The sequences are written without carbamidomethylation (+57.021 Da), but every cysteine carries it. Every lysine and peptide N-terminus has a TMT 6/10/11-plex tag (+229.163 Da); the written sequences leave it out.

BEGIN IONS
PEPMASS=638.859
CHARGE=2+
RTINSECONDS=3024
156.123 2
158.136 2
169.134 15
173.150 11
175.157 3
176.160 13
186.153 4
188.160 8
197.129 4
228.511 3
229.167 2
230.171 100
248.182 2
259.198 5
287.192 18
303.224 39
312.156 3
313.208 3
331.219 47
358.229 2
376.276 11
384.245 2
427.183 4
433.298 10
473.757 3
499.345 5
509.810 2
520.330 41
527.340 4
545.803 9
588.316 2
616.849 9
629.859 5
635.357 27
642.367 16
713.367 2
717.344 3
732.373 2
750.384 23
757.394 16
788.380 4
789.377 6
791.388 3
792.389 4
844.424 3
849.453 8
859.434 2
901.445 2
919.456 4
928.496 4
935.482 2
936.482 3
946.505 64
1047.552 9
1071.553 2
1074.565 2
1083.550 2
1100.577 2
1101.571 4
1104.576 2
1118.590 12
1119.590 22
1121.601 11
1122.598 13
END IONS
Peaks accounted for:
* 376.276 = y1 +K
* 433.298 = y2 +G
* 520.330 = y3 +S
* 635.357 = y4 +D
* 750.384 = y5 +D
* 849.453 = y6 +V
* 946.505 = y7 +P
* 473.757 = y7++
* 331.219 = b1 +T
* 527.340 = b3 +PV
* 642.367 = b4 +D
* 757.394 = b5 +D
* 844.424 = b6 +S
* 901.445 = b7 +G
* 732.373 = y5-H2O
* 928.496 = y7-H2O
* 303.224 = a1
* 499.345 = a3
* 629.859 = precursor-H2O++
* 169.134 = int PV-CO
* 197.129 = int PV
* 312.156 = int PVD
* 427.183 = int PVDD
* 230.171 = tag ion
Best match: TPVDDSGK
Certainty: 99%
Also possible: none close
Modified residues: only the fixed ones
Elemental formula: C49[13C]8H95N11[15N]2O19
Share of listed intensity explained: 68%
Cleavages seen: 7 of 7
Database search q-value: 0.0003
Species: Saccharomyces cerevisiae
Measured neutral mass: 1275.703 Da
Residues the ladder does not order: none

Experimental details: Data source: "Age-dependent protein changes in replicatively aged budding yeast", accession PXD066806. The specimen is from Saccharomyces cerevisiae. Experimental condition: strain: BY4743 (diploid); material: isolated nuclei. The digest was prepared with trypsin. Data acquired on Q Exactive.